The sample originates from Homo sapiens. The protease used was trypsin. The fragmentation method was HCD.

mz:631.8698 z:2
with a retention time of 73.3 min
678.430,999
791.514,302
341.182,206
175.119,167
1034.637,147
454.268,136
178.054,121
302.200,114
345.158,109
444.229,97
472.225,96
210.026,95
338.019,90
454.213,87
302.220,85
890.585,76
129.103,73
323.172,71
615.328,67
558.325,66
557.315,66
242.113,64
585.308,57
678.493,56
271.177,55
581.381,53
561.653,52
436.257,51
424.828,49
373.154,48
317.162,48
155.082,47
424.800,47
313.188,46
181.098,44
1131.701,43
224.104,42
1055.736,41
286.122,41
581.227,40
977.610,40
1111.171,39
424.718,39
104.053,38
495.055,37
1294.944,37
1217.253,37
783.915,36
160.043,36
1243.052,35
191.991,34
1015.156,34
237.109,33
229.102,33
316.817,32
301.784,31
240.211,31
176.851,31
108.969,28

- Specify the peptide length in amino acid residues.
  A total of 12 residues.

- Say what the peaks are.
  imm. M at 104.053, int. PG at 155.082, y1 at 175.119, int. PGS-H2O at 224.104, b2 at 229.102, int. PGS at 242.113, b3 at 286.122, int. PGSV at 341.182, a4 at 345.158, b4 at 373.154, a5 at 444.229, b5-H2O at 454.213, int. PGSVI at 454.268, b5 at 472.225, a6 at 557.315, y5 at 581.381, b6 at 585.308, y6 at 678.430, y7 at 791.514, y8 at 890.585, y9 at 977.610, y10 at 1034.637, y11 at 1131.701

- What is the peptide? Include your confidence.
  MPGSVIPPPLVR, probability 0.99

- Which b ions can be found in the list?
  b2, b3, b4, b5 and b6.

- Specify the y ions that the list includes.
  y1, y5, y6, y7, y8, y9, y10 and y11.